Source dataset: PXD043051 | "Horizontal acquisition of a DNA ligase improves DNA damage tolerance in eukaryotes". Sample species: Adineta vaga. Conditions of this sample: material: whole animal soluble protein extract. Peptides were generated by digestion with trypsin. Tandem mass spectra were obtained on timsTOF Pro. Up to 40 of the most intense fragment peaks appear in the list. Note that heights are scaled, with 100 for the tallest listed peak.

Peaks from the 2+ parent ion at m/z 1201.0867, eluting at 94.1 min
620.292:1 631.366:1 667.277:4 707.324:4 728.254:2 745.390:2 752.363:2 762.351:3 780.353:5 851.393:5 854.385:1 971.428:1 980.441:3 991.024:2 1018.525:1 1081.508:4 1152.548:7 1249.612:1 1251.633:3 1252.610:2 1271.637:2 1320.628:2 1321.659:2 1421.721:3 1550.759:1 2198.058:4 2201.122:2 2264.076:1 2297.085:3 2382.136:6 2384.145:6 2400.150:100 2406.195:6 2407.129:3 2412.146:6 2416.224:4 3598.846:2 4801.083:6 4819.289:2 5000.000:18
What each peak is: 620.29 y6, 707.32 y7, 854.39 y8, 1081.51 y11, 1152.55 y12, 1251.63 y13, 1421.72 y15, 1550.76 y16, 1018.53 y21++, 667.28 b6, 780.35 b7, 851.39 b8, 980.44 b9, 1249.61 b12, 1320.63 b13, 2297.09 y23-NH3, 762.35 b7-H2O, 752.36 a7
Proposed peptide: SDYGPFLAEGIVAGGLFSGADETK
Reliability: high, 90%
Modified residues: none | Calculated monoisotopic mass: 2400.1485 Da | Mass error: +4.3 ppm | Explained intensity: 24% | Cleavages seen: 11 of 23 | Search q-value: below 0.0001 | Residues whose order the peaks leave open: S1-Y3, G4-F6, G10-I11, G14-L16, G19-K24